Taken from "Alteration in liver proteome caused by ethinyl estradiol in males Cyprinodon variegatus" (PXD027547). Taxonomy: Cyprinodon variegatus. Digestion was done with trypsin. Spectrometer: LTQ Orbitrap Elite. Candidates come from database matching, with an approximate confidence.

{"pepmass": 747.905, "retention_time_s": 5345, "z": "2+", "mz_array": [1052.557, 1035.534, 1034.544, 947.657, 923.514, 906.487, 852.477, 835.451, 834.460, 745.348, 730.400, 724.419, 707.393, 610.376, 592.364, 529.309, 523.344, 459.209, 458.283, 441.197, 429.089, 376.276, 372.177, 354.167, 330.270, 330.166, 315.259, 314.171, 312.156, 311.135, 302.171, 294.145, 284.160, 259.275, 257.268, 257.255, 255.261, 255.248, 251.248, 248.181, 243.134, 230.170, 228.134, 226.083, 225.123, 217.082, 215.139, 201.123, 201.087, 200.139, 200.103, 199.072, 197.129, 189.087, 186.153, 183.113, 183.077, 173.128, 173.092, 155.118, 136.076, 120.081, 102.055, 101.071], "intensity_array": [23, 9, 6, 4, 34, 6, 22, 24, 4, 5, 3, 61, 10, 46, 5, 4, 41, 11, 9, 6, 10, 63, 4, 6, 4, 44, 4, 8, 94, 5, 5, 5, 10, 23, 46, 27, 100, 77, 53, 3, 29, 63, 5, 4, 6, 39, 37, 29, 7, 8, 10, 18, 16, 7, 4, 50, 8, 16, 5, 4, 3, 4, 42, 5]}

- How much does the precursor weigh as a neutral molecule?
  1493.795 Da, where the mass equals 2 times (m/z − 1.00728).

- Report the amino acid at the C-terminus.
  Lysine (K)

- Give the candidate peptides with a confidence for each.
  1. LSEIEAQNSFK[TMT6plex], 99%

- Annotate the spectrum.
  312.156 b3-H2O | 230.170 tag ion | 376.276 y1 | 724.419 y4 | 183.113 b2-H2O | 610.376 y3 | 330.166 b3 | 102.055 imm E | 523.344 y2 | 217.082 internal-SE | 215.139 internal-EI-CO | 923.514 y6 | 243.134 internal-EI | 201.123 b2 | 835.451 y5-NH3 | 1052.557 y7 | 852.477 y5 | 199.072 internal-SE-H2O | 173.128 a2 | 459.209 internal-SEIE | 707.393 y4-NH3 | 200.103 internal-AQ | 1035.534 y7-NH3 | 183.077 internal-EA-H2O | 314.171 internal-IEA | 189.087 internal-SE-CO | 201.087 internal-EA | 906.487 y6-NH3 | 225.123 internal-EI-H2O | 1034.544 y7-H2O | 354.167 internal-EIE-H2O | 173.092 internal-EA-CO | 101.071 imm Q | 592.364 y3-H2O | 302.171 a3 | 120.081 imm F | 372.177 internal-EIE | 834.460 y5-H2O

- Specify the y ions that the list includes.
  y1, y2, y3, y4, y5, y6 and y7.